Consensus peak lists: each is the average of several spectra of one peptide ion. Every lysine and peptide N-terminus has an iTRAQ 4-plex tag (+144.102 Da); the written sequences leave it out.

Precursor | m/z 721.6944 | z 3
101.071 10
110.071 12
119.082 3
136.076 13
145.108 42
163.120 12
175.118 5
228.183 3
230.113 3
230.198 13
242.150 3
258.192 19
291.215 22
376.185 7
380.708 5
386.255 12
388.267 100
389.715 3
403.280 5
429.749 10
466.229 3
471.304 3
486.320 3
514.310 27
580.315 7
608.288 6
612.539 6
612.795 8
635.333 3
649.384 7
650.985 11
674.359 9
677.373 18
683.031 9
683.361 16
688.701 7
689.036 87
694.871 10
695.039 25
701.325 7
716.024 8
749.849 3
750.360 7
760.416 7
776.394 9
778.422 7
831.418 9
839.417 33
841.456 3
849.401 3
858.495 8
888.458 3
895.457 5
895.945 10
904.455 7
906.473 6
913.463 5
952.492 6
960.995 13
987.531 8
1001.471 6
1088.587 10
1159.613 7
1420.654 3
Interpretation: LQQYTQATESSGRT[+79.9663]PK - 75%; alternatively LQQYTQATESS[+79.9663]GRTPK - 15%; alternatively LQQYTQATES[+79.9663]SGRTPK - 10%
Protein: Lymphocyte-specific protein 1 (Lsp1, P19973); Position in protein: 222-237
Ion assignments, assuming the first: 101.071 [Imm-Q]; 136.076 [Imm-Y]; 145.108 [intact tag]; 230.113 [TQ internal]; 230.198 [a1]; 258.192 [b1]; 291.215 [y1]; 386.255 [b2]; 388.267 [y2]; 429.749 [y7-H3PO4++]; 471.304 [y3-H3PO4]; 486.320 [a3]; 514.310 [b3]; 580.315 [y10-H3PO4++]; 649.384 [a4]; 677.373 [b4]; 689.036 [precursor-H3PO4+++]; 694.871 [y12-H3PO4++]; 716.024 [precursor-NH3+++]; 760.416 [b5-H2O]; 776.394 [y13-H3PO4++]; 778.422 [b5]; 839.417 [b14-H3PO4++]; 858.495 [y7-H3PO4]; 904.455 [y15-H3PO4++]; 906.473 [b6]; 987.531 [y8-H3PO4]; 1088.587 [y9-H3PO4]; 1159.613 [y10-H3PO4]

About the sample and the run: Sample: Mus musculus. Acquired with HCD fragmentation.